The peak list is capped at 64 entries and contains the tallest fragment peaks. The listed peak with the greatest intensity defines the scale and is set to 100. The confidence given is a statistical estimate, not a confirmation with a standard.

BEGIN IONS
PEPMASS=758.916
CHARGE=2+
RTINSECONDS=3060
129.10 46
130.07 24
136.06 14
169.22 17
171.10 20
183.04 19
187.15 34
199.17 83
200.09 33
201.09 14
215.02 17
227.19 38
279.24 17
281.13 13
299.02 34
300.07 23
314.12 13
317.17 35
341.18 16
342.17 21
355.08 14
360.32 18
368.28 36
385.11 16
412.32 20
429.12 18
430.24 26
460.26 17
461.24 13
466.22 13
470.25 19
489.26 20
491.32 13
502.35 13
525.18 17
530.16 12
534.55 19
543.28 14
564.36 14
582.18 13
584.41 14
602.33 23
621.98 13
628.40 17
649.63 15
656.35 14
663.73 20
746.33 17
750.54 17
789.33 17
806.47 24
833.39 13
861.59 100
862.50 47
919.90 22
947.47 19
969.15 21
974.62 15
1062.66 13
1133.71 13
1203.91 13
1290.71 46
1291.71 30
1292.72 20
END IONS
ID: ILSNDLPFDEILK
Reliability: 0.90
PTMs: none; Formula: C70H113N15O22; Monoisotopic mass: 1515.8185 Da; Intensity explained: 35%; Bond coverage: 5 of 12; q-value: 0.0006; Source protein: AAA ATPase central domain protein (Ccel_1499, B8I225); Neutral mass: 1515.817 Da; Residues whose order the peaks leave open: N4-D5, P7-D9, E10-K13
Assignments:
- 502.35: y4
- 861.59: y7 +PFD
- 974.62: y8 +L
- 1203.91: y10 +ND
- 602.33: y10 2+
- 1290.71: y11 +S
- 227.19: b2 +IL
- 314.12: b3 +S
- 543.28: b5 +ND
- 656.35: b6 +L
- 129.10: y1-H2O
- 525.18: b5-H2O
- 199.17: a2
- 862.50: y7 isotope
- 1291.71: y11 isotope

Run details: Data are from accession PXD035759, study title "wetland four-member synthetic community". Conditions of this sample: organism: Ruminiclostridium cellulolyticum + Desulfovibrio vulgaris + Methanospirillum hungatei + Methanosaeta concilii; strain: H10 + Hildenborough + JF-1 + GP6; material: cells (quad-culture cell pellet); medium: modified VM medium with 10 g/L cellulose. Digestion of the proteins employed trypsin. The spectra come from LTQ Orbitrap Elite, and fragmentation was by HCD. Fragment masses are of low resolution, good to about 0.5 m/z.